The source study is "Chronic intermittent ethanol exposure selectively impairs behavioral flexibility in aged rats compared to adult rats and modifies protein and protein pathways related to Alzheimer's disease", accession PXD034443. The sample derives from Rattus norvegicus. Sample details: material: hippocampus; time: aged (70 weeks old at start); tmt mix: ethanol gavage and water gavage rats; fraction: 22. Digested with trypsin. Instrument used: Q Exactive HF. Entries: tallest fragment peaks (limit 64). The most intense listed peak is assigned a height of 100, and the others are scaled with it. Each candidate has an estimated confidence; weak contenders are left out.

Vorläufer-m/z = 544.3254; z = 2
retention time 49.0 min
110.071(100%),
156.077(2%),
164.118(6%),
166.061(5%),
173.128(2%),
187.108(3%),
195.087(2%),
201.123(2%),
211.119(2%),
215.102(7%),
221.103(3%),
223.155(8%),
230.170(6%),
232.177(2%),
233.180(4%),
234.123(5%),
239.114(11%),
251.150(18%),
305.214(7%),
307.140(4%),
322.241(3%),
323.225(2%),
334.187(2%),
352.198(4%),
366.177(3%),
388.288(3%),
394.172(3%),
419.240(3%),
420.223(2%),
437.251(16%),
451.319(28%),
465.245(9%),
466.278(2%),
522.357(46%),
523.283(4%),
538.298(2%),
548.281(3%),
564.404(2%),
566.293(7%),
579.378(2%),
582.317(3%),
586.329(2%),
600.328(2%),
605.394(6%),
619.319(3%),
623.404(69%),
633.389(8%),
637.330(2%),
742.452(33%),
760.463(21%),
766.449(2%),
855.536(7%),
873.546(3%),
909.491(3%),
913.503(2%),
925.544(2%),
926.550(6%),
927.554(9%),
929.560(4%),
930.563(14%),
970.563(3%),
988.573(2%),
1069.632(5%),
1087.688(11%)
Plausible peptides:
  VLDHTAK[+304.2071]	60%
  VDLHTAK[+304.2071]	35%
Two adjacent residues could be the other way round.
Precursor neutral mass: 1086.636 Da
Fragment annotation (best match):
110.07 immonium H
211.12 int HT-CO
221.10 int HT-H2O
239.11 int HT
305.21 tag ion
366.18 int LDH
437.25 a4
451.32 y1
465.25 b4
522.36 y2
538.30 a5
548.28 b5-H2O
566.29 b5
605.39 y3-H2O
619.32 b6-H2O
623.40 y3
637.33 b6
742.45 y4-H2O
760.46 y4
970.56 y6-H2O
988.57 y6